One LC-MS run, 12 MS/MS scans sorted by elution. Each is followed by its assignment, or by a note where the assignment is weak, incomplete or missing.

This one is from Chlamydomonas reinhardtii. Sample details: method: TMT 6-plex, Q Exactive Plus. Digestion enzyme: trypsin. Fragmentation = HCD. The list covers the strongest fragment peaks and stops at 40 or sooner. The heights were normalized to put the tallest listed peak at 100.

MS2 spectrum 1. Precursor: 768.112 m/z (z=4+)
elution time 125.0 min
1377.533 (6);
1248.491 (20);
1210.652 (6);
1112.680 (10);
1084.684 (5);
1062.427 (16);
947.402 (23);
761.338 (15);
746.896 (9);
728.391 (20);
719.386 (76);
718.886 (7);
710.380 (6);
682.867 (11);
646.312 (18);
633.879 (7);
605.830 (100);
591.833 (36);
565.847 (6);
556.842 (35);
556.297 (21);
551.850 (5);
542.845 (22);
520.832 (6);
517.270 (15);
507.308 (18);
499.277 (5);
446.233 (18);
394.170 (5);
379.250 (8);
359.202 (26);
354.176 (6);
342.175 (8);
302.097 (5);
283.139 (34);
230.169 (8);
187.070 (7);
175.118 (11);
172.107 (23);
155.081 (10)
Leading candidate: [+229.1629]-K[+229.1629]TS[+79.9663]AAGGVPGQAGAEGEDGEDEASPSR at M+1 (confidence 0.65); else [+229.1629]-K[+229.1629]T[+79.9663]SAAGGVPGQAGAEGEDGEDEASPSR at M+1 (confidence 0.30)
Organism: Chlamydomonas reinhardtii
Neutral mass: 3068.419 Da (M+1 peak)
Interpreted peaks, taking the likeliest candidate: 175.12 is y1, 359.20 is y3, 446.23 is y4, 517.27 is y5, 646.31 is y6, 761.34 is y7, 947.40 is y9, 1062.43 is y10, 1248.49 is y12, 1377.53 is y13, 499.28 is b5(2+), 556.30 is b7(2+), 1210.65 is b8, 605.83 is b8(2+), 682.87 is b10(2+), 746.90 is b11(2+), 342.18 is y3-17, 379.25 is b3-98(2+), 507.31 is b7-98(2+), 1112.68 is b8-98, 556.84 is b8-98(2+), 633.88 is b10-98(2+), 155.08 is PG internal, 187.07 is EG internal, 283.14 is PGQ internal, 302.10 is GED internal, 354.18 is PGQA internal, 230.17 is cleaved tag

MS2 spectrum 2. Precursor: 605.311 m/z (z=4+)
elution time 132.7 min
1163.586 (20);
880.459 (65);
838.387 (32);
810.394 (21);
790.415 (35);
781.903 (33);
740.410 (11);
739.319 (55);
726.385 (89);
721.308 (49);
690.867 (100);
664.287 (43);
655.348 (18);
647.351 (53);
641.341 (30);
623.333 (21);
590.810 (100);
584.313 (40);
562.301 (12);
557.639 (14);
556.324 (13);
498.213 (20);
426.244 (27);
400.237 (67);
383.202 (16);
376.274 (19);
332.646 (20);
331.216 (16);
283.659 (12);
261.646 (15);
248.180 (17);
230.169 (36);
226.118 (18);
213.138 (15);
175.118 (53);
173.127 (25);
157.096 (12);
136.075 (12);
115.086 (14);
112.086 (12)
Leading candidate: [+229.1629]-TS[+79.9663]PSGVQASIGSRPQAPSPQR at M+1 (confidence 0.99)
PTMs: a TMT 6/10/11-plex tag on the N-terminus and phosphorylation on S2
Share of listed intensity explained: 82%
Cleavages seen: 13 of 20
Organism: Chlamydomonas reinhardtii
Neutral mass: 2417.215 Da (M+1 peak)
Interpreted peaks: 175.12 is y1, 584.31 is y5, 655.35 is y6, 880.46 is y8, 562.30 is y10(2+), 590.81 is y11(2+), 647.35 is y12(2+), 690.87 is y13(2+), 726.39 is y14(2+), 790.42 is y15(2+), 331.22 is b1, 498.21 is b2, 739.32 is b5, 838.39 is b6, 383.20 is y3-17, 1163.59 is y11-17, 781.90 is y15-17(2+), 400.24 is b2-98, 664.29 is b4-18, 641.34 is b5-98, 721.31 is b5-18, 740.41 is b6-98, 810.39 is a6, 157.10 is GV internal, 226.12 is PQ internal, 112.09 is imm(R-17), 230.17 is cleaved tag

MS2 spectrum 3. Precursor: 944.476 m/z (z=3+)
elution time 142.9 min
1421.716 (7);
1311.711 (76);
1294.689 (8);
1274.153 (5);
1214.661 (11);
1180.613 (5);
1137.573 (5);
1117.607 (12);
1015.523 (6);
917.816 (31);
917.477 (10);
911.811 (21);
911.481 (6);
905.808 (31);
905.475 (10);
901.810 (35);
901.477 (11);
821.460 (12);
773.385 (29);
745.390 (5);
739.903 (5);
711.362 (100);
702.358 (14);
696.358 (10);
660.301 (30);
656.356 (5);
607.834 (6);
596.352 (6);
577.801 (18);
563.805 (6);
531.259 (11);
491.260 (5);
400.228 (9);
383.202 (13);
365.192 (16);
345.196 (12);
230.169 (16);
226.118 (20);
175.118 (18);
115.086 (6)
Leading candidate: [+229.1629]-DGEELPQRPST[+79.9663]PPPQAPQPVPQR at M+1 (confidence 0.90); else [+229.1629]-DGEELPQRPS[+79.9663]TPPPQAPQPVPQR at M+1 (confidence 0.05)
PTMs: a TMT 6/10/11-plex tag on the N-terminus and phosphorylation on T11
Share of listed intensity explained: 70%
Cleavages seen: 12 of 22
Organism: Chlamydomonas reinhardtii
Neutral mass: 2830.406 Da (M+1 peak)
Interpreted peaks, taking the likeliest candidate: 175.12 is y1, 400.23 is y3, 596.35 is y5, 821.46 is y7, 1117.61 is y10, 1214.66 is y11, 607.83 is y11(2+), 1311.71 is y12, 656.36 is y12(2+), 345.20 is b1, 531.26 is b3, 660.30 is b4, 773.39 is b5, 577.80 is b8(2+), 383.20 is y3-17, 1294.69 is y12-17, 1137.57 is b8-17, 1421.72 is b11-98, 711.36 is b11-98(2+), 745.39 is a5, 911.48 is p-98(3+), 226.12 is PQ internal, 491.26 is PPPQA internal, 230.17 is cleaved tag, 911.81 is p-98(3+) 13C

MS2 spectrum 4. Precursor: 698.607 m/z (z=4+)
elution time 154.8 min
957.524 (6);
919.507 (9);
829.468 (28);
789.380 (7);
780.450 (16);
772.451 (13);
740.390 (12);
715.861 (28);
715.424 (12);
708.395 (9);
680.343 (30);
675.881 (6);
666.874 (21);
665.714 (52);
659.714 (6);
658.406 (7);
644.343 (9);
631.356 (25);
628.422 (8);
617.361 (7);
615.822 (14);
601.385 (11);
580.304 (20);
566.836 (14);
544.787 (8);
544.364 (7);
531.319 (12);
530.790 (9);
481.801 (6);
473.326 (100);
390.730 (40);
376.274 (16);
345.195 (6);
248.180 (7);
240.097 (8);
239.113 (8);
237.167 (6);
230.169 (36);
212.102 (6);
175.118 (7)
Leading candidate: [+229.1629]-DRPIS[+79.9663]PLAAEAM[+15.9949]QQQGGGGGAPK[+229.1629] at M+1 (confidence 0.99)
PTMs: a TMT 6/10/11-plex tag on the N-terminus, phosphorylation on S5, oxidation on M12 and a TMT 6/10/11-plex tag on K23
Share of listed intensity explained: 76%
Cleavages seen: 16 of 22
Organism: Chlamydomonas reinhardtii
Neutral mass: 2790.399 Da (M+1 peak)
Interpreted peaks: 376.27 is y1, 473.33 is y2, 237.17 is y2(2+), 544.36 is y3, 601.39 is y4, 658.41 is y5, 715.42 is y6, 772.45 is y7, 829.47 is y8, 957.52 is y9, 345.20 is b1, 544.79 is b7(2+), 580.30 is b8(2+), 615.82 is b9(2+), 680.34 is b10(2+), 715.86 is b11(2+), 789.38 is b12(2+), 780.45 is b5-98, 390.73 is b5-98(2+), 531.32 is b8-98(2+), 566.84 is b9-98(2+), 631.36 is b10-98(2+), 666.87 is b11-98(2+), 740.39 is b12-98(2+), 230.17 is cleaved tag

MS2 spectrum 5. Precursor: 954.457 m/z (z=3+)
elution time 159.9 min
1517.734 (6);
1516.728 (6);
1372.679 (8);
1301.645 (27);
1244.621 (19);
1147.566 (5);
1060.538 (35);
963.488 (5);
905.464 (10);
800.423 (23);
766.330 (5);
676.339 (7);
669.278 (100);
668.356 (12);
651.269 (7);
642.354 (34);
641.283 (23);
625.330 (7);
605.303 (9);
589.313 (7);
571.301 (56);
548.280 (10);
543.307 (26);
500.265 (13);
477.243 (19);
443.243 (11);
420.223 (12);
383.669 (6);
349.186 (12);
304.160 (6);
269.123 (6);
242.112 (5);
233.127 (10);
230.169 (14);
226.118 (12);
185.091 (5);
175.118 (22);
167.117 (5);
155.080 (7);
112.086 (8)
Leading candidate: [+229.1629]-SGS[+79.9663]GAPPPGAGAGAGSAGPSPYGTPQIER at M+1 (confidence 0.70); else [+229.1629]-S[+79.9663]GSGAPPPGAGAGAGSAGPSPYGTPQIER at M+1 (confidence 0.30)
Organism: Chlamydomonas reinhardtii
Neutral mass: 2860.349 Da (M+1 peak)
Interpreted peaks, taking the likeliest candidate: 175.12 is y1, 304.16 is y2, 642.35 is y5, 800.42 is y7, 963.49 is y8, 1060.54 is y9, 1147.57 is y10, 1244.62 is y11, 1301.65 is y12, 1372.68 is y13, 1516.73 is y15, 669.28 is b5, 766.33 is b6, 625.33 is y5-17, 443.24 is b3-98, 500.27 is b4-98, 571.30 is b5-98, 651.27 is b5-18, 668.36 is b6-98, 641.28 is a5, 155.08 is PG internal, 185.09 is PS internal, 226.12 is PQ internal, 242.11 is GPS internal, 349.19 is PPPG internal, 420.22 is PPPGA internal, 477.24 is PPPGAG internal, 112.09 is imm(R-17), 230.17 is cleaved tag, 1517.73 is y15 13C

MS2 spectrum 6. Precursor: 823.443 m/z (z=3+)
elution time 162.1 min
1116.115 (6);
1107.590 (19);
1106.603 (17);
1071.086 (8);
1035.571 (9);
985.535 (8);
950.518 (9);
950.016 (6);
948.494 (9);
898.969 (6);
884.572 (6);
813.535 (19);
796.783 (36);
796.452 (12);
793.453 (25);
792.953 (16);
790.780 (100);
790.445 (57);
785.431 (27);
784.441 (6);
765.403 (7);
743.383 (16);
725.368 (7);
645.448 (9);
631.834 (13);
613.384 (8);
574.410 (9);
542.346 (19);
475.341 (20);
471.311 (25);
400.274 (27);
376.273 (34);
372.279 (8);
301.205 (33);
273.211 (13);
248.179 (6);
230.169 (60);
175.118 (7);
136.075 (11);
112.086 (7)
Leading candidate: [+229.1629]-AVAAAGDYTGRPGS[+79.9663]APAAVVK[+229.1629] at M+1 (confidence 0.98)
PTMs: a TMT 6/10/11-plex tag on the N-terminus, phosphorylation on S14 and a TMT 6/10/11-plex tag on K21
Share of listed intensity explained: 80%
Cleavages seen: 14 of 20
Organism: Chlamydomonas reinhardtii
Neutral mass: 2467.307 Da (M+1 peak)
Interpreted peaks: 376.27 is y1, 475.34 is y2, 574.41 is y3, 645.45 is y4, 813.54 is y6, 884.57 is y7, 301.21 is b1, 400.27 is b2, 471.31 is b3, 542.35 is b4, 613.38 is b5, 785.43 is b7, 948.49 is b8, 631.83 is b11(2+), 792.95 is y14-98(2+), 950.02 is y18-98(2+), 985.54 is y19-98(2+), 743.38 is b14-98(2+), 273.21 is a1, 372.28 is a2, 790.45 is p-98(3+), 112.09 is imm(R-17), 136.08 is imm(Y), 230.17 is cleaved tag, 790.78 is p-98(3+) 13C, 793.45 is y14-98(2+) 13C, 950.52 is y18-98(2+) 13C

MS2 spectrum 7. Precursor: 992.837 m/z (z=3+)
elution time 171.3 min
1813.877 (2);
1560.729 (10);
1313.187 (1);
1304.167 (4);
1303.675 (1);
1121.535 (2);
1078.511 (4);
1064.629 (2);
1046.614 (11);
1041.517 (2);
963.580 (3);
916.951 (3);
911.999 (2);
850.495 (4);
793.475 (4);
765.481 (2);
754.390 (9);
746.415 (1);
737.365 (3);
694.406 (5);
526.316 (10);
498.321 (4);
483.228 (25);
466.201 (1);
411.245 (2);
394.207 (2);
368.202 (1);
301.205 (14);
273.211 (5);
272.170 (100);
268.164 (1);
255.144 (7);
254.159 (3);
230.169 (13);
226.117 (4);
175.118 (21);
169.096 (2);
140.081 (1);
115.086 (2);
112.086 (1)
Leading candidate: [+229.1629]-APQPAVGLTPPSS[+79.9663]APAAAAAADPNRDPR at M+1 (confidence 0.40); else [+229.1629]-APQPAVGLTPPS[+79.9663]SAPAAAAAADPNRDPR at M+1 (confidence 0.40); else [+229.1629]-APQPAVGLT[+79.9663]PPSSAPAAAAAADPNRDPR at M+1 (confidence 0.05)
Organism: Chlamydomonas reinhardtii
Neutral mass: 2975.489 Da (M+1 peak)
Interpreted peaks, taking the likeliest candidate: 175.12 is y1, 272.17 is y2, 754.39 is y6, 301.21 is b1, 526.32 is b3, 694.41 is b5, 793.48 is b6, 850.50 is b7, 963.58 is b8, 1064.63 is b9, 254.16 is y2-18, 255.14 is y2-17, 737.37 is y6-17, 1813.88 is y19-98, 1046.61 is b9-18, 1303.68 is b26-98(2+), 273.21 is a1, 498.32 is a3, 765.48 is a6, 169.10 is PA internal, 226.12 is PQ internal, 268.16 is PAV internal, 368.20 is PNR internal, 394.21 is PQPA internal, 483.23 is DPNR internal, 112.09 is imm(R-17), 230.17 is cleaved tag, 1304.17 is b26-98(2+) 13C

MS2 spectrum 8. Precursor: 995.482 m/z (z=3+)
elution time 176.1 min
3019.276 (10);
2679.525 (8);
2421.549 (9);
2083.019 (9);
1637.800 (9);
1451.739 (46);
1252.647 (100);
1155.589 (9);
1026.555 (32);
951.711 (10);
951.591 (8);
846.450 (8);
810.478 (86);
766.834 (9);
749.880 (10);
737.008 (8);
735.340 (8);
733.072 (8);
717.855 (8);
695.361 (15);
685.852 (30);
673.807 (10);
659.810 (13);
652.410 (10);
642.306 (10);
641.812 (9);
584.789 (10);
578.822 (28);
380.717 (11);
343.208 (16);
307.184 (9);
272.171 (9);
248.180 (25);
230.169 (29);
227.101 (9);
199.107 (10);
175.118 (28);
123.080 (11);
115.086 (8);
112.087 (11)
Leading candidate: [+229.1629]-SARS[+79.9663]FANM[+15.9949]GVADGAAPETDTGPLVAPR at M+1 (confidence 0.50); else [+229.1629]-S[+79.9663]ARSFANM[+15.9949]GVADGAAPETDTGPLVAPR at M+1 (confidence 0.35)
Organism: Chlamydomonas reinhardtii
Neutral mass: 2983.424 Da (M+1 peak)
Interpreted peaks, taking the likeliest candidate: 175.12 is y1, 272.17 is y2, 343.21 is y3, 652.41 is y6, 810.48 is y8, 1026.56 is y10, 1155.59 is y11, 1252.65 is y12, 1451.74 is y15, 1637.80 is y17, 673.81 is b10(2+), 766.83 is b12(2+), 307.18 is b4-98(2+), 380.72 is b5-98(2+), 717.86 is b12-98(2+), 199.11 is PE-28 internal, 227.10 is PE internal, 112.09 is imm(R-17), 230.17 is cleaved tag

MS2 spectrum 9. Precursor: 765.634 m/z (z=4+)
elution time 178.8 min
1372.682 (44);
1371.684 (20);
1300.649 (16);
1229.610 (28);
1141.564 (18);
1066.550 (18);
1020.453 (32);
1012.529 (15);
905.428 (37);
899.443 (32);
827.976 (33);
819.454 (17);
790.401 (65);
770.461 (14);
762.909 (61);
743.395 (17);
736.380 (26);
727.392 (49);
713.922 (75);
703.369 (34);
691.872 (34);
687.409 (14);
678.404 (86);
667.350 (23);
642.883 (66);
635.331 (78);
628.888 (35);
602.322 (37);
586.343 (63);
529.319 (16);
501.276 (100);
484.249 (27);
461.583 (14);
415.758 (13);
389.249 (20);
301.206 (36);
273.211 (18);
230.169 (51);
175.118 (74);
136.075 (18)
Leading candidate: [+229.1629]-S[+79.9663]SK[+229.1629]SLNNLAALDTGGADDSTTPTQR at M+1 (confidence 0.35); else [+229.1629]-SSK[+229.1629]S[+79.9663]LNNLAALDTGGADDSTTPTQR at M+1 (confidence 0.30); else [+229.1629]-SS[+79.9663]K[+229.1629]SLNNLAALDTGGADDSTTPTQR at M+1 (confidence 0.30)
Organism: Chlamydomonas reinhardtii
Neutral mass: 3058.507 Da (M+1 peak)
Interpreted peaks, taking the likeliest candidate: 175.12 is y1, 501.28 is y4, 602.32 is y5, 703.37 is y6, 790.40 is y7, 905.43 is y8, 1020.45 is y9, 635.33 is b7(2+), 691.87 is b8(2+), 727.39 is b9(2+), 762.91 is b10(2+), 819.45 is b11(2+), 484.25 is y4-17, 415.76 is b4-98(2+), 529.32 is b6-98(2+), 586.34 is b7-98(2+), 642.88 is b8-98(2+), 678.40 is b9-98(2+), 713.92 is b10-98(2+), 770.46 is b11-98(2+), 827.98 is b12-98(2+), 230.17 is cleaved tag

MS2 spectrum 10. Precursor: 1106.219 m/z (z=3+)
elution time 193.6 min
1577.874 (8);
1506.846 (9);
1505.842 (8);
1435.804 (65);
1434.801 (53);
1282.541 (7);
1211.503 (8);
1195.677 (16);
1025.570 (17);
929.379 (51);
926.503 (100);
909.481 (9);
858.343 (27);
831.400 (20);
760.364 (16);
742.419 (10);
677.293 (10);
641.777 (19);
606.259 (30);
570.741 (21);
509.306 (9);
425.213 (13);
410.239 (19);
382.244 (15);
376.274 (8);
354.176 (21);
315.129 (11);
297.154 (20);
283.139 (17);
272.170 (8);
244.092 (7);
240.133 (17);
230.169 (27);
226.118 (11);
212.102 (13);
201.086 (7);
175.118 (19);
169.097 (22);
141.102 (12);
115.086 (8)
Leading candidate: [+229.1629]-TSTS[+79.9663]GDAPGGAAAAGGEAAAPAAGLVPSPQQLTR at M+2 (confidence 0.30); else [+229.1629]-TS[+79.9663]TSGDAPGGAAAAGGEAAAPAAGLVPSPQQLTR at M+2 (confidence 0.30); else [+229.1629]-TST[+79.9663]SGDAPGGAAAAGGEAAAPAAGLVPSPQQLTR at M+2 (confidence 0.15); else [+229.1629]-T[+79.9663]STSGDAPGGAAAAGGEAAAPAAGLVPSPQQLTR at M+2 (confidence 0.05)
Organism: Chlamydomonas reinhardtii
Neutral mass: 3315.635 Da (M+2 peak)
Interpreted peaks, taking the likeliest candidate: 175.12 is y1, 742.42 is y6, 926.50 is y8, 1025.57 is y9, 1195.68 is y11, 1434.80 is y14, 1505.84 is y15, 858.34 is b6, 929.38 is b7, 1211.50 is b11, 1282.54 is b12, 909.48 is y8-17, 760.36 is b6-98, 831.40 is b7-98, 141.10 is AP-28 internal, 169.10 is AP internal, 201.09 is EA internal, 212.10 is PGG internal, 226.12 is PQ internal, 240.13 is AAP internal, 244.09 is GDA internal, 283.14 is APGG internal, 297.15 is PAAG internal, 315.13 is AGGE internal, 354.18 is PQQ internal, 410.24 is PAAGL internal, 425.21 is PGGAAA internal, 509.31 is PAAGLV internal, 230.17 is cleaved tag, 1435.80 is y14 13C, 1506.85 is y15 13C

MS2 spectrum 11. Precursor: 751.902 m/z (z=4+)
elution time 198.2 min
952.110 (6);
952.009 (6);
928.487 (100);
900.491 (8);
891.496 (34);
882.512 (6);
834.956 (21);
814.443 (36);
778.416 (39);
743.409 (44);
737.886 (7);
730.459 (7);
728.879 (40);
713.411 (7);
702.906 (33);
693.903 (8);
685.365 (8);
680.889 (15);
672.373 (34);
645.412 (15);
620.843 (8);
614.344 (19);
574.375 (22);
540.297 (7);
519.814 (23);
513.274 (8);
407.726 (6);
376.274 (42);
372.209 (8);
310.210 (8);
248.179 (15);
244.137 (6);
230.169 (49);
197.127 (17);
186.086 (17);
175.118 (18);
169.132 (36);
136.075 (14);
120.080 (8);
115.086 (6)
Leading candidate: [+229.1629]-LAEEAANPVLLVSESDRPGT[+79.9663]APTK[+229.1629] at M+1 (confidence 0.95); else [+229.1629]-LAEEAANPVLLVSES[+79.9663]DRPGTAPTK[+229.1629] at M+1 (confidence 0.05)
PTMs: a TMT 6/10/11-plex tag on the N-terminus, phosphorylation on T20 and a TMT 6/10/11-plex tag on K24
Share of listed intensity explained: 75%
Cleavages seen: 7 of 23
Neutral mass: 3003.579 Da (M+1 peak)
Interpreted peaks, taking the likeliest candidate: 376.27 is y1, 574.38 is y3, 645.41 is y4, 672.37 is b4, 743.41 is b5, 814.44 is b6, 928.49 is b7, 882.51 is y7-98, 519.81 is y8-98(2+), 620.84 is y10-98(2+), 685.37 is y11-98(2+), 728.88 is y12-98(2+), 778.42 is y13-98(2+), 834.96 is y14-98(2+), 891.50 is y15-98(2+), 900.49 is a7, 169.13 is PV-28 internal, 186.09 is AN internal, 197.13 is PV internal, 310.21 is PVL internal, 230.17 is cleaved tag

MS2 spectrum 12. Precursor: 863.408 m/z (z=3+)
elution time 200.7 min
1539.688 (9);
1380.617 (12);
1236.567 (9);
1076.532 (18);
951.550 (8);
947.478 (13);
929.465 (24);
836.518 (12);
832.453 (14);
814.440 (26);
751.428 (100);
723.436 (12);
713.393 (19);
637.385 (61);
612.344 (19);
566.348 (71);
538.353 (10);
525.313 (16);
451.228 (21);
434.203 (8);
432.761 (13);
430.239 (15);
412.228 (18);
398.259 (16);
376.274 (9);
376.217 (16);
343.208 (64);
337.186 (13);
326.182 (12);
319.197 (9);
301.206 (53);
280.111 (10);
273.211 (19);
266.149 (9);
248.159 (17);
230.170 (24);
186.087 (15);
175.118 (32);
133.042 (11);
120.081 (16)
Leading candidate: [+229.1629]-APPAANLSGTGSC[+57.0215]FDTTSLS[+79.9663]PAR at M+1 (confidence 0.95)
PTMs: a TMT 6/10/11-plex tag on the N-terminus, carbamidomethylation on C13 and phosphorylation on S20
Share of listed intensity explained: 83%
Cleavages seen: 8 of 22
Organism: Chlamydomonas reinhardtii
Neutral mass: 2587.202 Da (M+1 peak)
Interpreted peaks: 175.12 is y1, 343.21 is y3, 301.21 is b1, 398.26 is b2, 566.35 is b4, 637.39 is b5, 751.43 is b6, 951.55 is b8, 326.18 is y3-17, 412.23 is y4-98, 525.31 is y5-98, 612.34 is y6-98, 713.39 is y7-98, 814.44 is y8-98, 929.47 is y9-98, 1076.53 is y10-98, 1236.57 is y11-98, 1380.62 is y13-98, 273.21 is a1, 538.35 is a4, 723.44 is a6, 186.09 is AN internal, 266.15 is PPA internal, 337.19 is PPAA internal, 451.23 is PPAAN internal, 120.08 is imm(F), 133.04 is imm(C(cam)), 230.17 is cleaved tag